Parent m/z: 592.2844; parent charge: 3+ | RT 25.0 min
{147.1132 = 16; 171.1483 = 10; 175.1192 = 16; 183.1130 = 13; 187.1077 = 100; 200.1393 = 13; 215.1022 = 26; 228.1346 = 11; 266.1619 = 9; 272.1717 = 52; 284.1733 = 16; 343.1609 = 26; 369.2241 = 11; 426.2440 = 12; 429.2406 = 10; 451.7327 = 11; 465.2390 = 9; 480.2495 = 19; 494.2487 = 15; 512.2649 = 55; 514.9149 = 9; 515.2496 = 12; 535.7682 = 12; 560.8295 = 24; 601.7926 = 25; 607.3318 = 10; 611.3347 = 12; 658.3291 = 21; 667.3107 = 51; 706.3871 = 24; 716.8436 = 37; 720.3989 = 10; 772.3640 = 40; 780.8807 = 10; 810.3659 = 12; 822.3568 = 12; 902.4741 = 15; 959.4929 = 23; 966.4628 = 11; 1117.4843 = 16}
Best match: DVQVMNEGPGHVPMHK
Certainty: 99%
Alternative assignments: nothing close
Modified residues: none
Mass error: +1.3 ppm
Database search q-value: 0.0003
Measured neutral mass: 1773.831 Da
Peak annotations:
- 147.11: y(1)
- 187.11: a(2)
- 200.14: VQ-CO internal
- 215.10: b(2)
- 228.13: VQ internal
- 266.16: y(2)-H2O
- 284.17: y(2)
- 343.16: b(3)
- 451.73: y(8)++
- 480.25: y(9)++
- 512.26: y(4)
- 535.77: y(10)-H2O++
- 601.79: y(11)++
- 611.33: y(5)
- 667.31: y(12)++
- 716.84: y(13)++
- 772.36: y(14)-NH3++
- 780.88: y(14)++
- 902.47: y(8)
- 959.49: y(9)

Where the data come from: Origin (species): Arabidopsis thaliana. Digestion was done with trypsin.